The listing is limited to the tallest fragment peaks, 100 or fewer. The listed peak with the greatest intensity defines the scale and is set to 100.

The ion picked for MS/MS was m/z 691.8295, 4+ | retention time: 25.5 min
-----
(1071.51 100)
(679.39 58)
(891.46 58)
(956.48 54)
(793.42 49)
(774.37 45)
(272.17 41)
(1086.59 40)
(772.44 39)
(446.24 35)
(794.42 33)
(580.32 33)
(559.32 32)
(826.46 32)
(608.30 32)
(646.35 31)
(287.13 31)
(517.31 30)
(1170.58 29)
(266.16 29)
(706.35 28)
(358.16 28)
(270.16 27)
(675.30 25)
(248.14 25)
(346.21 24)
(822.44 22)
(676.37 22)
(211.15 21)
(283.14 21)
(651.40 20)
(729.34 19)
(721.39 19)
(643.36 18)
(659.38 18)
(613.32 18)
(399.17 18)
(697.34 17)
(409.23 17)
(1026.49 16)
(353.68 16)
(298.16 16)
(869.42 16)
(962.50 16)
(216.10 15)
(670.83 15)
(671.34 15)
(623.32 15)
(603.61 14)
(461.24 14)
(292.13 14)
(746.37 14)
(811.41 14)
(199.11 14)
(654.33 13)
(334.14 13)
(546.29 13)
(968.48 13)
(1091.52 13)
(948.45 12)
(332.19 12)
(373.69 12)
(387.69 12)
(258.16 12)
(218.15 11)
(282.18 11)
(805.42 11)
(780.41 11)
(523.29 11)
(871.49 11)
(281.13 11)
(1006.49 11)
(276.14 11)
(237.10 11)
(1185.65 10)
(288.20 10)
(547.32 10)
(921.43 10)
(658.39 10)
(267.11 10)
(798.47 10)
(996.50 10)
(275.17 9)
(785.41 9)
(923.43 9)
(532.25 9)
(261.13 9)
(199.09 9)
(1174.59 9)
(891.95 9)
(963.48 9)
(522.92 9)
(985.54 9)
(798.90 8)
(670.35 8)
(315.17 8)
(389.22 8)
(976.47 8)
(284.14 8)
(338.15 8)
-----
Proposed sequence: HKLEDM(ox)VKDSEEHVDYFETQLR
Assignment confidence: very strong, 99%
Molecular formula: C119H182N32O42S | Cleavages seen: 11 of 21 | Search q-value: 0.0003 | Protein match: Bacterioferritin (bfrA, A0A0K2G9N6) | Protein positions: 118-139 | Organism: Nitrospira moscoviensis | Observed mass: 2763.289 Da | Order not fixed by the main ion series: H1-K2, L3-D5, M6-V7, K8-E12, T19-Q20, L21-R22
Fragment annotation:
b(2) 266.16
y(2) 288.20
y(5)-NH3 2+ 315.17
internal LED 358.16
y(4) 517.31
b(13) 3+ 532.25
b(15) 3+ 603.61
b(5) 623.32
y(5) 646.35
y(10) 2+ 654.33
b(6)-CH4SO 706.35
b(12) 2+ 729.34
y(12)-H2O 2+ 774.37
y(6) 793.42
b(7) 869.42
y(15) 2+ 948.45
y(7) 956.48
y(8) 1071.51
y(9) 1170.58

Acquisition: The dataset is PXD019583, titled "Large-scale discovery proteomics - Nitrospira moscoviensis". The origin of the sample is Nitrospira moscoviensis. Sample conditions: strain: M-1; genome: NZ_CP011801.1; material: cells; medium: NOB mineral salts medium with nitrite; setting: membrane bioreactor, steady state; extract: membrane protein fraction (DDM solubilised). Proteolysis was carried out with trypsin. Mass spectrometer used: Q Exactive.